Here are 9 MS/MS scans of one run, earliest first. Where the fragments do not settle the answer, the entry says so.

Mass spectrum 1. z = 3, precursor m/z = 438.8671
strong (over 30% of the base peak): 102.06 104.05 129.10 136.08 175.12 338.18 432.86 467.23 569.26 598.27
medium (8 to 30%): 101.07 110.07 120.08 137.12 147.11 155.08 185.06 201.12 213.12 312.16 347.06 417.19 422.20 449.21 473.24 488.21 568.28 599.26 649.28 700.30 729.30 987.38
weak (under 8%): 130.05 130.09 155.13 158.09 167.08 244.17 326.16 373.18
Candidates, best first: {"QAKQ[Deamidated]EMMEYR": "98%"}
Explained intensity: 62%
Bond coverage: 5 of 9
Peak identities:
ion	m/z
y4	598.27
y2	338.18
y3	467.23
imm M	104.05
imm Y	136.08
precursor-H2O+++	432.86
b5-NH3	569.26
imm E	102.06
y1	175.12
y3-H2O	449.21
y5	729.30
b6-NH3	700.30
b5-H2O	568.28
a1	101.07
y1-NH3	158.09

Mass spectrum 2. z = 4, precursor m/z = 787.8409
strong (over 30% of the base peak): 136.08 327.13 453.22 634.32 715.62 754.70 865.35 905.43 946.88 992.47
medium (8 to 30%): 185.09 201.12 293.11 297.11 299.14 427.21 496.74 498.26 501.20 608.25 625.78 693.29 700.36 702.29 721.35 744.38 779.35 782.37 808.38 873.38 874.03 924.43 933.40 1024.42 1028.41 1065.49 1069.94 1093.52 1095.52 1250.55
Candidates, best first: {"HKSGSMEEDVDTSPGGDYYTSPSSPTSSSR": "90%"}
Explained intensity: 68%
Bond coverage: 11 of 29
Peak identities:
ion	m/z
y9	905.43
imm Y	136.08
y9++	453.22
b18++	946.88
y6	634.32
b17++	865.35
YY internal	327.13
y10	992.47
y17++	873.38
YY-CO internal	299.14
y8	808.38
y7	721.35
y11	1093.52
y21-H2O++	1065.49
b13++	702.29
b19++	1028.41
b13-H2O++	693.29
b9++	501.20
b20-H2O++	1069.94
y10++	496.74
b11++	608.25
SP internal	185.09

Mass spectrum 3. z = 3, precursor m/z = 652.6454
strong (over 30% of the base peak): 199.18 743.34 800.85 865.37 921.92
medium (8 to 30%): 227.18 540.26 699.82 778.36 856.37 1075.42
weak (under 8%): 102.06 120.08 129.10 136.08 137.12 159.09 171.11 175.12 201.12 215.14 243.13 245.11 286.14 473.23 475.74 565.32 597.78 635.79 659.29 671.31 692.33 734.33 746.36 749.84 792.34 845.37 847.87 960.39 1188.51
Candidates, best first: {"ILEDSGFDEQQEFRSR": "99%"}
Explained intensity: 81%
Bond coverage: 11 of 15
Peak identities:
ion	m/z
y14++	865.37
a2	199.18
y12++	743.34
y13++	800.85
y15++	921.92
b2	227.18
y14-H2O++	856.37
y8++	540.26
y11++	699.82
y9++	597.78
imm F	120.08
LE-CO internal	215.14
LE internal	243.13
y13-NH3++	792.34
y10++	671.31
imm E	102.06
y1	175.12
y7++	475.74
y4	565.32
y12-H2O++	734.33

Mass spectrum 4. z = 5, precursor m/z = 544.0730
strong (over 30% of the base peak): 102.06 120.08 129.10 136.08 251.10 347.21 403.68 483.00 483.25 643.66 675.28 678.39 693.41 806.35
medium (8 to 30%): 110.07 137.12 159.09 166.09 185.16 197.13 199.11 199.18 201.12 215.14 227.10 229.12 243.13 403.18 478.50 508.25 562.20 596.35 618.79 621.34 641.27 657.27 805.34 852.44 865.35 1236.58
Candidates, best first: {"ISDTEELPEFKSFEELEPPKHSK": "60%"}
Peak identities:
ion	m/z
y16+++	643.66
y6	693.41
imm F	120.08
y6++	347.21
b6	675.28
imm E	102.06
y1-H2O	129.10
b2	201.12
b6-H2O	657.27
imm H	110.07
y5	596.35

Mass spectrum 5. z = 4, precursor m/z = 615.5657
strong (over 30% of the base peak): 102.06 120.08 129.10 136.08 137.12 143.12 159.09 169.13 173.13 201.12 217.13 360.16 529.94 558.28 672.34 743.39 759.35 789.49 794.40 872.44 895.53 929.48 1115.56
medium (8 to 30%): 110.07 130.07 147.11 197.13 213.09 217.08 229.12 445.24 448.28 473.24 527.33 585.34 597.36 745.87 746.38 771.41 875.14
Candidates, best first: {"LGKDLSEEPFDIWGTWHSTLK": "99%"}
Explained intensity: 70%
Bond coverage: 10 of 20
Peak identities:
ion	m/z
imm F	120.08
imm W	159.09
y8	929.48
PFD internal	360.16
LS-CO internal	173.13
LS internal	201.12
y9	1115.56
imm E	102.06
b8	872.44
y1-H2O	129.10
y13+++	529.94
b7	743.39
a2	143.12
y9++	558.28
y11++	672.34
y6	771.41
y5	585.34
y12++ isotope	746.38
imm H	110.07
DL internal	229.12
y4	448.28
y12++	745.87
y1	147.11
SE internal	217.08
PFDI internal	473.24

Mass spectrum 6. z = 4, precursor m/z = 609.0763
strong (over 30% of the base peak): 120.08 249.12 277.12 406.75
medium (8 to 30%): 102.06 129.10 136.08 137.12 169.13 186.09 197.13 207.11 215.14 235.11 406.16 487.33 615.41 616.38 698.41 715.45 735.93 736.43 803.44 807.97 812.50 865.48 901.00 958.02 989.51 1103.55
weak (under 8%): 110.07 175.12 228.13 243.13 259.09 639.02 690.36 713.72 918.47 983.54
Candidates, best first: {"FEELNADLFRGTLDPVEKALR": "99%"}
Explained intensity: 73%
Bond coverage: 11 of 20
Peak identities:
ion	m/z
imm F	120.08
y7++	406.75
a2	249.12
b2	277.12
y5	616.38
y7	812.50
y17++	958.02
y15++	865.48
TL internal	215.14
imm E	102.06
PV-CO internal	169.13
y16++	901.00
PV internal	197.13
y4	487.33
b3	406.16
y14++	807.97
y6	715.45
y17+++	639.02
LN internal	228.13
y1	175.12
EL internal	243.13
EE internal	259.09

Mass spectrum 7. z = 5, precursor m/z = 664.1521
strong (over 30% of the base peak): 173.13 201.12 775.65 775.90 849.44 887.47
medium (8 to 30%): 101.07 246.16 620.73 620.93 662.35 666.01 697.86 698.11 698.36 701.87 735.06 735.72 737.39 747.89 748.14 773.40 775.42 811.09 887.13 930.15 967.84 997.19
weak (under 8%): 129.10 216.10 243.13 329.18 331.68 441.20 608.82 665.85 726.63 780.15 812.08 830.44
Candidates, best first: {"TVQSLEIDLDSMRNLKASLENSLREVEAR": "90%"}
Explained intensity: 52%
Bond coverage: 12 of 28
Peak identities:
ion	m/z
a2	173.13
y23+++ isotope	887.47
y22+++	849.44
b2	201.12
y2	246.16
y13++	737.39
y24+++	930.15
y23+++	887.13
imm Q	101.07
y21+++	811.09
y25+++	967.84
y19+++	735.06
y20+++	773.40
y12++	701.87
LE internal	243.13
b3	329.18
QS internal	216.10

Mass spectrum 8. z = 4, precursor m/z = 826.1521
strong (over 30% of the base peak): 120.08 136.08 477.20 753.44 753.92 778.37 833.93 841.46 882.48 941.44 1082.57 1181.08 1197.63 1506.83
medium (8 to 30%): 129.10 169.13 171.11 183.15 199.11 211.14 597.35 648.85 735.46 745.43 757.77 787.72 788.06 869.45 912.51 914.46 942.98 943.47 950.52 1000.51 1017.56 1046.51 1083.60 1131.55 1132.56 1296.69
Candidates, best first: {"TGN[Deamidated]KYNVYPTYDFAC[Carbamidomethyl]PIVDSIEGVTHALR": "50%", "TGNKYN[Deamidated]VYPTYDFAC[Carbamidomethyl]PIVDSIEGVTHALR": "40%"}
Positional isomers that this scan does not fully resolve.
Peak identities, taking the likeliest candidate:
ion	m/z
imm Y	136.08
y14++	753.92
b7	778.37
b8	941.44
y15++	833.93
y8	882.48
y7	753.44
y11	1197.63
PTYD internal	477.20
imm F	120.08
y14	1506.83
y21++	1181.08
y21+++ isotope	788.06
y12	1296.69
PI-CO internal	183.15
y5	597.35
y18++	1000.51
y20++	1132.56
y16++	869.45
y12++	648.85
PI internal	211.14
PT internal	199.11
y17++	942.98
y21+++	787.72
PT-CO internal	171.11

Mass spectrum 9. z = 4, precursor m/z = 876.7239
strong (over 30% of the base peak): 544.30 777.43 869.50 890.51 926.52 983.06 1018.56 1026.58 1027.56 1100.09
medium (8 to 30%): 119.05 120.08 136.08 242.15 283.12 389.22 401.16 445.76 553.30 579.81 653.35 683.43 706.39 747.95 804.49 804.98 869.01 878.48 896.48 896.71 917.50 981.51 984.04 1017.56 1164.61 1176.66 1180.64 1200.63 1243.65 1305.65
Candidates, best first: {"VPGPVQQALQSAEM[Oxidation]SLDEIEQVILVGGATRVPR": "85%", "PVGPVQQALQSAEM[Oxidation]SLDEIEQVILVGGATRVPR": "5%"}
Two adjacent residues could be the other way round.
Explained intensity: 59%
Bond coverage: 13 of 32
Peak identities, taking the likeliest candidate:
ion	m/z
y17++	926.52
y19++	1026.58
y20++	1100.09
b9	890.51
b8	777.43
y16++ isotope	869.50
b10	1018.56
y18++	983.06
y21++	1164.61
y15++	804.49
y23++	1243.65
y14++	747.95
y16++	869.01
b7	706.39
b12	1176.66
y17-H2O++	917.50
y13++	683.43
LQ internal	242.15
y19-H2O++	1017.56

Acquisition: The sample was prepared from Homo sapiens. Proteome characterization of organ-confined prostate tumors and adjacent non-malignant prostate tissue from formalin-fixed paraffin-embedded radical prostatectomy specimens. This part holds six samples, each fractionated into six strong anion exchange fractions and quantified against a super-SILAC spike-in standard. Sample details: material: prostate tissue, FFPE radical prostatectomy; extract: whole cell protein extract, FASP digest; method: super-SILAC spike-in, SAX fractionation, Q Exactive. Cleavage enzyme: trypsin. Fragmentation method: HCD.